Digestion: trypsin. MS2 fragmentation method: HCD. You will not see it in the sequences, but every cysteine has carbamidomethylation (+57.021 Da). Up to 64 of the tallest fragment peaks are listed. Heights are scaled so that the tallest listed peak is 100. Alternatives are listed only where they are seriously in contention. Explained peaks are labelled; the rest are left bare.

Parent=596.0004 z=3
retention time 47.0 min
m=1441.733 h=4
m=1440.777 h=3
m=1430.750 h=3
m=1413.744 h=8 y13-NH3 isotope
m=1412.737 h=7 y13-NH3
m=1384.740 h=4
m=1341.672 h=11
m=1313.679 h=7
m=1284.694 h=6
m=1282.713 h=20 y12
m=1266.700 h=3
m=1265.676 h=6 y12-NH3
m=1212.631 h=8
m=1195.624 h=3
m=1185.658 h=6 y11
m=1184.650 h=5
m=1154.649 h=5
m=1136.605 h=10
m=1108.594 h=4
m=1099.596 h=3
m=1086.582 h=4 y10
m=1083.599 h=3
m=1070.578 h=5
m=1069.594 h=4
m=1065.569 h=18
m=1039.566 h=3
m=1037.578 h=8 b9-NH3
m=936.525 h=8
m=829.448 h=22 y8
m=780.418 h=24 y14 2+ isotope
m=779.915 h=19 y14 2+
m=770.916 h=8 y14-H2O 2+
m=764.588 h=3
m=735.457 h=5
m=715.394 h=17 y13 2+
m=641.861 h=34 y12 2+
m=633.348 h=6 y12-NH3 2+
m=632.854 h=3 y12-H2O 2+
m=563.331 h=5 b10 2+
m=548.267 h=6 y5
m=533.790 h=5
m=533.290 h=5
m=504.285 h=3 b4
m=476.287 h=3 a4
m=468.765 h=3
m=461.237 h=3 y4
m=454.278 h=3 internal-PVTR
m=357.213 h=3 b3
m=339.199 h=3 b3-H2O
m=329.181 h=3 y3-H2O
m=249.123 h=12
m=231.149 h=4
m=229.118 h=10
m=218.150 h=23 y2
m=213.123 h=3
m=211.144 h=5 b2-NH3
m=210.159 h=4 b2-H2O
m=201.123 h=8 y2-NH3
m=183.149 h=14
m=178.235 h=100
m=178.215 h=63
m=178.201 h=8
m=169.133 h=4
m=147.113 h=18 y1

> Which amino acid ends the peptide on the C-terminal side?
Lysine, written K.

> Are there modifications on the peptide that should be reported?
No, nothing to report.

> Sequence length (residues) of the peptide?
Length: 16 residues.

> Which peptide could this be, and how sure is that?
KVEFPVTRPAISNEAK
Estimated probability: 99%
Other contenders: none close